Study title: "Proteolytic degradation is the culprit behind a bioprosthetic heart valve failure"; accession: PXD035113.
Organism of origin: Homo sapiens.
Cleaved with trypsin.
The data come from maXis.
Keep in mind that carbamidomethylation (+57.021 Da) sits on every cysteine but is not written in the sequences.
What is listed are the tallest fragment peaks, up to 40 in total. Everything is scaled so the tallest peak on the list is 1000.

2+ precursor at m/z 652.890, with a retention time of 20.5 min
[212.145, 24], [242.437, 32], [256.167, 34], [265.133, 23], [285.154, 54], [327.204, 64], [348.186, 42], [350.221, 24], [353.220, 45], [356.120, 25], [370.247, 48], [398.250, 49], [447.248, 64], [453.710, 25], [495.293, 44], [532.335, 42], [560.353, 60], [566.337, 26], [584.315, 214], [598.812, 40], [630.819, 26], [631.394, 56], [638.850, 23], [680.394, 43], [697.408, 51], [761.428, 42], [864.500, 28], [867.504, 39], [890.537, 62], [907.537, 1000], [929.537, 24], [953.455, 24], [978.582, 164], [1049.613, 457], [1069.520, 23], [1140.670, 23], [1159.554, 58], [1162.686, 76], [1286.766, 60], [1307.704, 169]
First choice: AAIAAPILHVNSK
Probability: 0.99
Molecular formula: C59H101N17O16 | Calculated mass: 1303.7612 Da | Bonds covered: 9 of 12 | Neutral mass: 1303.765 Da
Peak annotations: y8 at 907.537, y10 at 1049.613, y5 at 584.315, y9 at 978.582, y11 at 1162.686, y4 at 447.248, b4 at 327.204, internal PILHV at 560.353, y6 at 697.408, internal IAAP at 353.220, b6 at 495.293, y3 at 348.186, b3 at 256.167, internal LHV at 350.221, b12-18 at 1140.670